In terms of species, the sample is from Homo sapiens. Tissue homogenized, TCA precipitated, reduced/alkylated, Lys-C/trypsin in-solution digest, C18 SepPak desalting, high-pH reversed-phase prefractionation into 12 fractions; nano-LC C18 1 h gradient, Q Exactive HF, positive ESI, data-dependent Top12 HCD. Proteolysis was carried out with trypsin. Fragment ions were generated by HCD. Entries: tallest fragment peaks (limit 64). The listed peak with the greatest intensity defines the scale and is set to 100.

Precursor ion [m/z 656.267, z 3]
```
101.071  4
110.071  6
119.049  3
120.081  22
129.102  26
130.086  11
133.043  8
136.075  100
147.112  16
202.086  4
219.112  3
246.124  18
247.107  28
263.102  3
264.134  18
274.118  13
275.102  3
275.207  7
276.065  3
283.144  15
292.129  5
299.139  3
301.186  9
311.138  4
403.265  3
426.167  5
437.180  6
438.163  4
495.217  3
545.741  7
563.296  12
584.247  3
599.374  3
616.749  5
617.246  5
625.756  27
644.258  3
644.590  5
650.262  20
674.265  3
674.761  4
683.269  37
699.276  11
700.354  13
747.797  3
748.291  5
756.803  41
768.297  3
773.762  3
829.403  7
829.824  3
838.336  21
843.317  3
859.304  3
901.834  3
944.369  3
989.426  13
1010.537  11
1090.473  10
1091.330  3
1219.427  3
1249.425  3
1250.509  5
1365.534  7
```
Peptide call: QYYFDC[Carbamidomethyl]TC[Carbamidomethyl]EHC[Carbamidomethyl]QKK
How sure: high, 99%
Modifications: carbamidomethylation on C6, carbamidomethylation on C8 and carbamidomethylation on C11; Formula: C83H119N23O27S3; Explained intensity: 84%; Cleavages seen: 12 of 13; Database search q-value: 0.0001; Observed mass: 1965.779 Da
Labelled peaks: a1 101.071; Imm-H 110.071; Imm-F 120.081; y1-H2O 129.102; y1-NH3 130.086; Imm-C(cam) 133.043; Imm-Y 136.075; y1 147.112; internal-FD 263.102; a2 264.134; b2-H2O 274.118; b2-NH3 275.102; y2 275.207; internal-DC[Carbamidomethyl] 276.065; internal-YF-CO 283.144; b2 292.129; internal-YF 311.138; y3 403.265; internal-YFD 426.167; b3-H2O 437.180; b3-NH3 438.163; y7++ 495.217; y8++ 545.741; y4 563.296; b4-H2O 584.247; y9-H2O++ 616.749; y9-NH3++ 617.246; y9++ 625.756; parent-H2O+++ 650.262; y10-H2O++ 674.265; y10-NH3++ 674.761; y10++ 683.269; b5-H2O 699.276; y5 700.354; y11-H2O++ 747.797; y11-NH3++ 748.291; y11++ 756.803; b11-H2O++ 773.762; y6 829.403; y12-NH3++ 829.824; y12++ 838.336; b6-H2O 859.304; b13-H2O++ 901.834; y7 989.426; y8 1090.473; b9-H2O 1249.425; y9 1250.509; y10 1365.534